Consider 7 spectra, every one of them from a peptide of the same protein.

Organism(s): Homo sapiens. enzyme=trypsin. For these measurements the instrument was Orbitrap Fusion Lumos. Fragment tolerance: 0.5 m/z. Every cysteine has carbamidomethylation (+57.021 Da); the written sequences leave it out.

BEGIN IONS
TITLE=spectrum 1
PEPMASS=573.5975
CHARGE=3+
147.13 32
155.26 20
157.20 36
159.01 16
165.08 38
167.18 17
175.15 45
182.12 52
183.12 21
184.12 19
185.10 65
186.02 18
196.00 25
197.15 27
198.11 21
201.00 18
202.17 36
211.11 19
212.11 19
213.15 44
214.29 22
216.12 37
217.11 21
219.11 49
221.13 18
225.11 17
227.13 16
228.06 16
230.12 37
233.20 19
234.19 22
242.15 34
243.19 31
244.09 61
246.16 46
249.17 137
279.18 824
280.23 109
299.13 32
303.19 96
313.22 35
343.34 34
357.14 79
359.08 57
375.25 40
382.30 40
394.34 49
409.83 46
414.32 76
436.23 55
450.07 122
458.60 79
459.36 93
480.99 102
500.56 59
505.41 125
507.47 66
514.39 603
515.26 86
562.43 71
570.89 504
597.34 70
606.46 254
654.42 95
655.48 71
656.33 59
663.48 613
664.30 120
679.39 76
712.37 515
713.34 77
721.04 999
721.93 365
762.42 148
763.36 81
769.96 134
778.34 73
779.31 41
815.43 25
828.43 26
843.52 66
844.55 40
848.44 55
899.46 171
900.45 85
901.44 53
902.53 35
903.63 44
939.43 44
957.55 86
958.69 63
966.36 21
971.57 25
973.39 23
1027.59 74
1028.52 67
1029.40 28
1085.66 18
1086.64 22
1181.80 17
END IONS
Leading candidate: EDRFDVHQLANDPY
Posterior probability: 99%
Labelled peaks:
y(1) 182.12
y(2) 279.18
y(3) 394.34
b(7)++ 450.07
b(12)+++ 480.99
b(8)-H2O++ 505.41
b(8)++ 514.39
b(9)++ 570.89
b(10)++ 606.46
b(11)-H2O++ 654.42
b(11)++ 663.48
b(12)++ 721.04
b(6) 762.42
b(6) iso1 763.36
b(7) 899.46
b(7) iso1 900.45
y(8) 957.55
y(8) iso1 958.69
b(8) 1027.59

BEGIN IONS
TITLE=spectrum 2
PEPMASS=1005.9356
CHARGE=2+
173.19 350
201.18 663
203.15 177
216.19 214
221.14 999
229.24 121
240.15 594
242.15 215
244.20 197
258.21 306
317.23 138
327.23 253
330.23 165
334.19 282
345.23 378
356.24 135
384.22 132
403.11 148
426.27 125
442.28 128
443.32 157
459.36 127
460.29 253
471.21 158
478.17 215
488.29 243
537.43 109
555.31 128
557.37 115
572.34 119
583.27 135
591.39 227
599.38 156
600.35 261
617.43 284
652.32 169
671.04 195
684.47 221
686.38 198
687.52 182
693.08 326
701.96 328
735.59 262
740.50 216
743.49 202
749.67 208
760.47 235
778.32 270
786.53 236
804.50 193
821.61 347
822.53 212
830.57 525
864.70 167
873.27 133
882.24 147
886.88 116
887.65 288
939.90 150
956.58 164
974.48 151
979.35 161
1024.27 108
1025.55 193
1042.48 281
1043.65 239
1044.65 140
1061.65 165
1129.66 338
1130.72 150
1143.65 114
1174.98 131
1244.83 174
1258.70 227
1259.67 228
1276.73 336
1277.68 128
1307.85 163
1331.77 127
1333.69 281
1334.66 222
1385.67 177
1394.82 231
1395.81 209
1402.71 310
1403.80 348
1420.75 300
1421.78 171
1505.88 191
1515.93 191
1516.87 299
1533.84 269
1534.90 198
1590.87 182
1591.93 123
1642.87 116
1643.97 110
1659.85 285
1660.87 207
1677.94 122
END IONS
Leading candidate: ASTNNESSNHSFGSLGSLSD
Posterior probability: 99%
Labelled peaks:
y(2) 221.14
y(3) 334.19
b(4)-H2O 356.24
a(5) or y(5)-H2O 460.29
b(5) 488.29
y(6) 591.39
b(6)-H2O 599.38
b(6)-NH3 600.35
b(6) 617.43
b(7)-H2O 686.38
y(8) 735.59
b(10)-NH3 1025.55
b(11) 1129.66
b(11) iso1 1130.72
b(12)-H2O 1258.70
b(12)-NH3 1259.67
b(12) 1276.73
b(12) iso1 1277.68
y(13) 1307.85
b(13) 1333.69
b(13) iso1 1334.66
y(14) 1394.82
y(14) iso1 1395.81
b(14)-H2O 1402.71
b(14) 1420.75
b(14) iso1 1421.78
b(15)-NH3 1516.87
b(15) 1533.84
b(15) iso1 1534.90
b(16) 1590.87
b(16) iso1 1591.93
b(17)-H2O 1659.85
b(17) 1677.94

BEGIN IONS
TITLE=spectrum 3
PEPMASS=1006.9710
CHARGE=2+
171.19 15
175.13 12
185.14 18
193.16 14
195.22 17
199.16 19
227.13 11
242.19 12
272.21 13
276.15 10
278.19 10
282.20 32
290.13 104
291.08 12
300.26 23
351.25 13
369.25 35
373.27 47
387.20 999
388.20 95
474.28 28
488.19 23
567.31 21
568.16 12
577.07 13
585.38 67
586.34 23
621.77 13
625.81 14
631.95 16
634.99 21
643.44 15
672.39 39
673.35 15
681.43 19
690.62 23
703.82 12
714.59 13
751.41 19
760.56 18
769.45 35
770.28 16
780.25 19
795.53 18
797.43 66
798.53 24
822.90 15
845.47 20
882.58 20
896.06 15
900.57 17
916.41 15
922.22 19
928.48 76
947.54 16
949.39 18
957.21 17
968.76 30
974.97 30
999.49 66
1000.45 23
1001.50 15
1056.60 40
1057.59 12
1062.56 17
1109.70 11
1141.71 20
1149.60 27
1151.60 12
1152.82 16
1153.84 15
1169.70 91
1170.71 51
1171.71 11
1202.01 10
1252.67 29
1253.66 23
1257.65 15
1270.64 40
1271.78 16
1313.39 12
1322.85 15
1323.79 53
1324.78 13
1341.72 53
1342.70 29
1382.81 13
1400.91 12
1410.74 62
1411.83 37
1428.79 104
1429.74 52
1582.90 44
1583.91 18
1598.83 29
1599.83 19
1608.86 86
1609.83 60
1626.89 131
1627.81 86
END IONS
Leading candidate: SNSSGNLHMAGLTASPTPPSS
Posterior probability: 99%
Labelled peaks:
y(3) 290.13
y(4)-H2O 369.25
y(4) 387.20
y(4) iso1 388.20
y(5) 488.19
y(6)-H2O 567.31
y(6) 585.38
y(6) iso1 586.34
y(7) 672.39
y(7) iso1 673.35
a(8) 769.45
b(8) 797.43
b(8) iso1 798.53
b(9) 928.48
b(10) 999.49
b(10) iso1 1000.45
b(11) 1056.60
b(11) iso1 1057.59
a(12) 1141.71
b(12) 1169.70
b(12) iso1 1170.71
b(13)-H2O 1252.67
b(13) 1270.64
b(13) iso1 1271.78
b(14)-H2O 1323.79
b(14)-H2O iso1 1324.78
b(14) 1341.72
b(14) iso1 1342.70
b(15)-H2O 1410.74
b(15) 1428.79
b(15) iso1 1429.74
a(17) 1598.83
b(17)-H2O 1608.86
b(17) 1626.89
b(17) iso1 1627.81

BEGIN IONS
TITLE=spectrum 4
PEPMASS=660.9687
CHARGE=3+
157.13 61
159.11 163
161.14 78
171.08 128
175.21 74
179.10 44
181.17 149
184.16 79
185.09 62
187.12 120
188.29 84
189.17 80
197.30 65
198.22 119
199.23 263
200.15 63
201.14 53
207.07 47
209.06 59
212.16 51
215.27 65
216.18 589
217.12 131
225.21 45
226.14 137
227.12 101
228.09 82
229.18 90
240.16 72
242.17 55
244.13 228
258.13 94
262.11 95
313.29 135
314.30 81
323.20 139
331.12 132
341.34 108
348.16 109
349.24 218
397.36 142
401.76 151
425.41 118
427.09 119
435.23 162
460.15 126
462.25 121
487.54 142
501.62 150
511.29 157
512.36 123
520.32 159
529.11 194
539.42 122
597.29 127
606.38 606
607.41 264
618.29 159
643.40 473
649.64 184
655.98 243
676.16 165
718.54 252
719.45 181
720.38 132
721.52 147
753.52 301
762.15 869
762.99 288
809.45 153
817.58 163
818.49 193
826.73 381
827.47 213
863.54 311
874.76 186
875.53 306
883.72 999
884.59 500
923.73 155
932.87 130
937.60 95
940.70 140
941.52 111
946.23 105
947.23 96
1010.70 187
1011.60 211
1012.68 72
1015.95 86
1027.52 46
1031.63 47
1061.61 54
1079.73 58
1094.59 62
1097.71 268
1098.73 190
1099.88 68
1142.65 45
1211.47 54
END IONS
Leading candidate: TNNESSNHSFGSLGSLSDK
Posterior probability: 99%
Labelled peaks:
y(3)++ 175.21
b(2) 216.18
y(2) 262.11
y(3) 349.24
y(4) 462.25
y(6) 606.38
y(6) iso1 607.41
y(14)++ 718.54
y(7) 719.45
y(15)++ 762.15
y(16)++ 826.73
y(9) 863.54
y(17)++ 883.72
y(18)++ 940.70
y(10) 1010.70
y(11) 1097.71
y(11) iso1 1098.73

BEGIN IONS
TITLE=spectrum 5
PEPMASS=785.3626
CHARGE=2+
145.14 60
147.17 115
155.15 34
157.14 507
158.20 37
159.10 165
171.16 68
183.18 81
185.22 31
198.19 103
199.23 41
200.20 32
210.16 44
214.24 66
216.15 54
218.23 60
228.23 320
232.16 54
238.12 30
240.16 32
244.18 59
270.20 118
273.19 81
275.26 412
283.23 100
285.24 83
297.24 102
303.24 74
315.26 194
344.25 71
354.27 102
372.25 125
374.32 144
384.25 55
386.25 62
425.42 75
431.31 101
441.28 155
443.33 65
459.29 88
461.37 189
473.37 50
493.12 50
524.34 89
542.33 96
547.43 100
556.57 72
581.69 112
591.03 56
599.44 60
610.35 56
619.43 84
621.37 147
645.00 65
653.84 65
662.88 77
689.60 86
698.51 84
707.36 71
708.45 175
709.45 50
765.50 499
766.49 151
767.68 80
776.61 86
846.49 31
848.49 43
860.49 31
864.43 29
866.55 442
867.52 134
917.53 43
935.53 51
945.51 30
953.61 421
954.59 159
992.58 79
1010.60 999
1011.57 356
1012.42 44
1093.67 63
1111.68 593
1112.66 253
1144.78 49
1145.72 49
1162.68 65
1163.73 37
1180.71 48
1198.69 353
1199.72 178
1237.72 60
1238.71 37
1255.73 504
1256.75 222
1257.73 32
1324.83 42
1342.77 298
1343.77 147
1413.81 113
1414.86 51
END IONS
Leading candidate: GVASGSTGSTGSCSVGAK
Posterior probability: 99%
Labelled peaks:
y(1) 147.17
b(2) 157.14
b(3)-H2O 210.16
y(2) 218.23
b(3) 228.23
y(3) 275.26
b(4)-H2O 297.24
b(4) 315.26
a(5) 344.25
b(5)-H2O 354.27
b(5) 372.25
y(4) 374.32
a(6) 431.31
b(6)-H2O 441.28
y(5)-H2O 443.33
b(6) 459.29
y(5) 461.37
b(7)-H2O 542.33
y(12)-H2O++ 547.43
b(8)-H2O 599.44
y(14)-H2O++ 619.43
y(6) 621.37
y(16)-H2O++ 698.51
y(7) 708.45
y(7) iso1 709.45
y(8) 765.50
y(8) iso1 766.49
prec-H2O++ 776.61
y(9)-H2O 848.49
y(9) 866.55
y(9) iso1 867.52
y(10)-H2O 935.53
y(10) 953.61
y(10) iso1 954.59
y(11)-H2O 992.58
y(11) 1010.60
y(11) iso1 1011.57
y(12)-H2O 1093.67
y(12) 1111.68
y(12) iso1 1112.66
y(13)-H2O 1180.71
y(13) 1198.69
y(13) iso1 1199.72
y(14)-H2O 1237.72
y(14) 1255.73
y(14) iso1 1256.75
y(15) 1342.77
y(15) iso1 1343.77
y(16) 1413.81
y(16) iso1 1414.86

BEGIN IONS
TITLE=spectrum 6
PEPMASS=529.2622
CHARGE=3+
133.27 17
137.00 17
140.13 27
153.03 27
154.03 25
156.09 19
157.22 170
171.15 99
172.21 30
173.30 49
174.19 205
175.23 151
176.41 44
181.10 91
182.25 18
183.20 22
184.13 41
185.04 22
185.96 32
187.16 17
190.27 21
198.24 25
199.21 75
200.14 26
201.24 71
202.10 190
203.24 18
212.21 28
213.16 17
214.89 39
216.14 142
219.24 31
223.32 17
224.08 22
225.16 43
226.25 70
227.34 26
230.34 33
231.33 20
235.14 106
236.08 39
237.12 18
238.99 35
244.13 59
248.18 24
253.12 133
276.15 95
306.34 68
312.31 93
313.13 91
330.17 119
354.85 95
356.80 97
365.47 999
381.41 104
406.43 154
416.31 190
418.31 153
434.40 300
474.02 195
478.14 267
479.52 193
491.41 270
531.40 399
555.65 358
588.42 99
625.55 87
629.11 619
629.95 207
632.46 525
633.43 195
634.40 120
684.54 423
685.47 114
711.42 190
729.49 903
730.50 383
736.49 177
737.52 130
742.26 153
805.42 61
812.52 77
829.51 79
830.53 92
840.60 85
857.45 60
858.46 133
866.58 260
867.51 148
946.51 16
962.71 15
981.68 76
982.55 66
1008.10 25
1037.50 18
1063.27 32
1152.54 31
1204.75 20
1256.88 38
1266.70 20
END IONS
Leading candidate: NSQFKDHPTLNER
Posterior probability: 99%
Labelled peaks:
y(1)-H2O 157.22
a(2) 174.19
y(1) 175.23
b(2)-H2O 184.13
b(2) 202.10
b(3)-H2O 312.31
b(3) 330.17
y(6)++ 365.47
y(3) 418.31
b(8)++ 478.14
y(8)++ or y(12)+++ 491.41
y(4) 531.40
y(9)++ 555.65
b(5)-NH3 588.42
y(10)++ 629.11
y(5) 632.46
y(5) iso1 633.43
y(6) 729.49
y(6) iso1 730.50
y(12)++ 736.49
b(7) 857.45
y(7) 866.58
y(7) iso1 867.51
y(8) 981.68

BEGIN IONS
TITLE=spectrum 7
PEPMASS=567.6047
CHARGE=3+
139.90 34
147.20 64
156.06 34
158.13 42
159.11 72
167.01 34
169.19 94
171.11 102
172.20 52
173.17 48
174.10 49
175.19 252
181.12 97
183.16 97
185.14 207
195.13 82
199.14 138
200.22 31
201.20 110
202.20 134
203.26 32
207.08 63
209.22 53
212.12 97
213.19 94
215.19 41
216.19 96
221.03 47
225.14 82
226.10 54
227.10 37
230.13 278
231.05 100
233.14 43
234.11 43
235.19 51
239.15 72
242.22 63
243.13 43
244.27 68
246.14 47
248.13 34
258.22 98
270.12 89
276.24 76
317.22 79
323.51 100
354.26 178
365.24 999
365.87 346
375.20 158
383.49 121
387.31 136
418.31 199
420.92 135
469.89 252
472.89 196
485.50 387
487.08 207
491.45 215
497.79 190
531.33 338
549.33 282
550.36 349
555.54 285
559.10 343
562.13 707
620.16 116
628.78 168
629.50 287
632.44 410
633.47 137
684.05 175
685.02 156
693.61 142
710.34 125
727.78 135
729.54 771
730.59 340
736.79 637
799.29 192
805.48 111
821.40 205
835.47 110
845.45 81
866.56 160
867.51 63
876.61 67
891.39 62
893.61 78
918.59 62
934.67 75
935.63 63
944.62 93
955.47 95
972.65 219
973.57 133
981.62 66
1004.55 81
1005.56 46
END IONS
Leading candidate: DNSQFKDHPTLNER
Posterior probability: 99%
Labelled peaks:
y(1) 175.19
a(2) 202.20
b(2)-H2O 212.12
b(2) 230.13
b(3) 317.22
y(6)++ 365.24
y(3) 418.31
b(8)++ 487.08
y(8)++ or y(12)+++ 491.45
y(4) 531.33
y(9)++ 555.54
y(5) 632.44
y(5) iso1 633.47
y(6) 729.54
y(6) iso1 730.59
y(12)++ 736.79
b(7) 835.47
y(7) 866.56
y(7) iso1 867.51
b(8) 972.65
b(8) iso1 973.57
y(8) 981.62

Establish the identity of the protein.
Serine/threonine-protein kinase tousled-like 1 (TLK1, Q9UKI8).

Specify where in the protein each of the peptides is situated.
GVASGSTGSTGSCSVGAK (69-86), ASTNNESSNHSFGSLGSLSD (87-106), TNNESSNHSFGSLGSLSDK (89-107), DNSQFKDHPTLNER (442-455), NSQFKDHPTLNER (443-455), EDRFDVHQLANDPY (720-733), SNSSGNLHMAGLTASPTPPSS (741-761).

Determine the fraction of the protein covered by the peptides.
Coverage = 88/766 residues = 11%.